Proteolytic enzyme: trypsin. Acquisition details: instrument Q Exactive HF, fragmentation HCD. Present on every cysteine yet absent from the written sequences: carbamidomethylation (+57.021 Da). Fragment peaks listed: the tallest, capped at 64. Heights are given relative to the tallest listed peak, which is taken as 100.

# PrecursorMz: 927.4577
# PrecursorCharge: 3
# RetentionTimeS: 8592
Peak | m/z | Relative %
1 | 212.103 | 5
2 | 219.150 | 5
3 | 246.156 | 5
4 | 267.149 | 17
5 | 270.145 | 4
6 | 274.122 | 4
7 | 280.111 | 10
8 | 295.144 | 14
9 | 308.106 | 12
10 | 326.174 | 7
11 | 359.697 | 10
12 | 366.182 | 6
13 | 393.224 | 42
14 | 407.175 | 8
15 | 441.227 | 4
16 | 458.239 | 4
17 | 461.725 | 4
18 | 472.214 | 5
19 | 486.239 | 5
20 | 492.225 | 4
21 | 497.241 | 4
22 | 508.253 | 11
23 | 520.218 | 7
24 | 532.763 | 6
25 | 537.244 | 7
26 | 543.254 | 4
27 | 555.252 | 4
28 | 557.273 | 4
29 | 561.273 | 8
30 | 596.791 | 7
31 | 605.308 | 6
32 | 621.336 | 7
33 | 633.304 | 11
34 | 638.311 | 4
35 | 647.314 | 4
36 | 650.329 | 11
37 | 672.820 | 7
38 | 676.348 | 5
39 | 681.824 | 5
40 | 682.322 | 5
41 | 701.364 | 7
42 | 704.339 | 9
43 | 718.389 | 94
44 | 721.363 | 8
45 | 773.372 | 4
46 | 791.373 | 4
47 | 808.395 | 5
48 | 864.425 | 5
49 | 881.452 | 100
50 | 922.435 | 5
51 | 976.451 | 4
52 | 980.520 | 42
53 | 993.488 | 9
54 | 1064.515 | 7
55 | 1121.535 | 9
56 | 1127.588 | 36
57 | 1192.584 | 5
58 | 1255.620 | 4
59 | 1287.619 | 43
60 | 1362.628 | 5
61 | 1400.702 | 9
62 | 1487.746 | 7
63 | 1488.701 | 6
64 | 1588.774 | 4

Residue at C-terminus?
Arginine [R].

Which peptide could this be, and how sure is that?
  FFAGNLASGGAAGATSLCFVYPLDFAR (0.99)

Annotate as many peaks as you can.
  246.156 y2
  393.224 y3
  508.253 y4
  621.336 y5
  718.389 y6
  359.697 y6^2+
  881.452 y7
  441.227 y7^2+
  980.520 y8
  1127.588 y9
  1287.619 y10
  1400.702 y11
  1487.746 y12
  1588.774 y13
  295.144 b2
  366.182 b3
  537.244 b5
  650.329 b6
  721.363 b7
  808.395 b8
  922.435 b10
  993.488 b11
  1064.515 b12
  1121.535 b13
  1192.584 b14
  701.364 y6-NH3
  864.425 y7-NH3
  520.218 b5-NH3
  633.304 b6-NH3
  704.339 b7-NH3
  791.373 b8-NH3
  976.451 b11-NH3
  267.149 a2
  274.122 internal LC
  280.111 internal CF-CO
  308.106 internal CF
  407.175 internal CFV

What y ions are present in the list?
y2, y3, y4, y5, y6, y7, y8, y9, y10, y11, y12 and y13.

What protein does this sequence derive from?
ADP/ATP translocase (ant-1.4, G5EFU2, Caenorhabditis elegans), residues 129 to 155 (shared; other genes: 3).

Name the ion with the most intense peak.
The peak at m/z 881.452 is assigned to y7, which represents the last 7 residues (YPLDFAR), charge 1+.